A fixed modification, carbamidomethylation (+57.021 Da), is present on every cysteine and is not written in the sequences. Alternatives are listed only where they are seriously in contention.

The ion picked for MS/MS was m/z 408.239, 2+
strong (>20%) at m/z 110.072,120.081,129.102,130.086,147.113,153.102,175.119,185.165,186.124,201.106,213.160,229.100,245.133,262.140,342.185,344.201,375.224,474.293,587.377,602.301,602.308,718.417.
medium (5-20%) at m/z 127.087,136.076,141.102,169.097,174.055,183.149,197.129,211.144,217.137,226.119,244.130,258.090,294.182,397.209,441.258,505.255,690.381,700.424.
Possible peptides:
1. PMLVIDK [99%]
Modifications: none
Elemental formula: C37H66N8O10S
Monoisotopic mass: 814.4623 Da
Bonds covered: 6 of 6
Order taken from the database: none
Ions assigned:
129.102	y1-H2O
130.086	y1-NH3
147.113	y1
185.165	LV-CO internal
201.106	a2
213.160	LV internal
217.137	ML-CO internal
229.100	b2
244.130	y2-H2O
245.133	ML internal
262.140	y2
342.185	b3
344.201	MLV internal
375.224	y3
441.258	b4
474.293	y4
587.377	y5
718.417	y6

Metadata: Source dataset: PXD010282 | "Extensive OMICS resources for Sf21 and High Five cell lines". Species in the dataset: Spodoptera frugiperda and Trichoplusia ni. Sample conditions: strain: Sf21; material: cells; extract: tryptic peptides, high pH reversed-phase prefractionated; method: MaxQuant Andromeda peak list, HCD FTMS. Enzyme: trypsin. Fragments with a clear isotope pattern were recalculated as singly charged ions.